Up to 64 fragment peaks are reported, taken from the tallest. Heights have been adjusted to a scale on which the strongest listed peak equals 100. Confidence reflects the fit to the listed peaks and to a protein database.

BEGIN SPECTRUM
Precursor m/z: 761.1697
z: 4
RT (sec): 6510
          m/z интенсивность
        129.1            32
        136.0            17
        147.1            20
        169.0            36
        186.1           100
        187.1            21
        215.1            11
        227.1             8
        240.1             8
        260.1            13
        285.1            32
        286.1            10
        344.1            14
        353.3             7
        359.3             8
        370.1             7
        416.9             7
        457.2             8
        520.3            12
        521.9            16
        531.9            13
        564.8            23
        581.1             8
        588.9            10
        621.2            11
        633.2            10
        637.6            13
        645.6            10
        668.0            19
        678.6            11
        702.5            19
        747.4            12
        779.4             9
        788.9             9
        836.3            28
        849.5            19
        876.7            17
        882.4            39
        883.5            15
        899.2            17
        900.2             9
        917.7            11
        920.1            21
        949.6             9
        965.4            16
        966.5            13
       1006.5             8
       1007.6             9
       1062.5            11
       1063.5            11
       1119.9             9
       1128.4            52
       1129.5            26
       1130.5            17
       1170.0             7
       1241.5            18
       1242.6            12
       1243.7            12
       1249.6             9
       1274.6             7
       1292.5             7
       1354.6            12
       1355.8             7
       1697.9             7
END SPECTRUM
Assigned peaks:
147.1 y1
260.1 y2
359.3 y3
779.4 y6
836.3 y7
965.4 y8
1128.4 y9
564.8 y9^2+
1241.5 y10
621.2 y10^2+
1354.6 y11
1697.9 y14
849.5 y14^2+
949.6 y16^2+
1006.5 y17^2+
1119.9 y19^2+
1170.0 y20^2+
1274.6 y22^2+
882.4 y23^3+
920.1 y24^3+
186.1 b2
285.1 b3
129.1 y1-18
370.1 a4
633.2 y5-17 or y16^3+
899.2 y15^2+ or b9-18
136.0 Imm-Y
966.5 y8 iso1
1129.5 y9 iso1
1242.6 y10 iso1
1355.8 y11 iso1
Candidate: GQVLPAHTLLNTVDVELIYEGEKYVLK
Estimated confidence: 0.99
Elemental formula: C140H225N33O42 | Theoretical neutral mass: 3040.6485 Da | Share of listed intensity explained: 60% | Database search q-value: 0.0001 | Measured neutral mass: 3040.650 Da | Order not fixed by the main ion series: G1-Q2, A6-H7, T12-V13, D14-E16, E22-Y24

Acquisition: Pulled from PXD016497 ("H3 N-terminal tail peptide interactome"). Sample from Xenopus laevis. Sample details: material: egg extract; extract: biotinylated H3.3 N-terminal tail peptide pull-down, streptavidin beads. Enzymatic digestion was performed using trypsin. Spectra were acquired by HCD fragmentation; the instrument was Orbitrap Fusion. MS2 resolution: low (0.5 m/z tolerance).